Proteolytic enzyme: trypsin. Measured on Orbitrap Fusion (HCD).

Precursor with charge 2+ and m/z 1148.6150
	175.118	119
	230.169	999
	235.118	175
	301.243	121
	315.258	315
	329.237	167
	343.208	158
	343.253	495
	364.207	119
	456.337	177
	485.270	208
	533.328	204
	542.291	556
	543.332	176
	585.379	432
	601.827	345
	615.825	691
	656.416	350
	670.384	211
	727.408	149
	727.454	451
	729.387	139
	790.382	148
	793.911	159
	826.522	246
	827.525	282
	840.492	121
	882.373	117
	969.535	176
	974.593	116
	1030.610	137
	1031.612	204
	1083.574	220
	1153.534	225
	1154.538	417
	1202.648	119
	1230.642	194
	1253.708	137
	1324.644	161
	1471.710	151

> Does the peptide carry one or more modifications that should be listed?
Yes, this peptide has a TMT 6/10/11-plex tag on the N-terminus.

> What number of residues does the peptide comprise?
It has 19 residues.

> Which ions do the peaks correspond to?
y1 175.118; whole tag 230.169; a1 315.258; y3 343.208; b1 343.253; b2 456.337; b3 585.379; b4 656.416; b5 727.454; y7 790.382; b6 826.522; b8 1030.610; y10 1153.534

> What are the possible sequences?
[TMT6plex]-ILEAAVFGIPHEFNGEAPR
Conf.: 99%

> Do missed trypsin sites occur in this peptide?
No site was missed.

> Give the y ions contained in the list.
y1, y3, y7 and y10.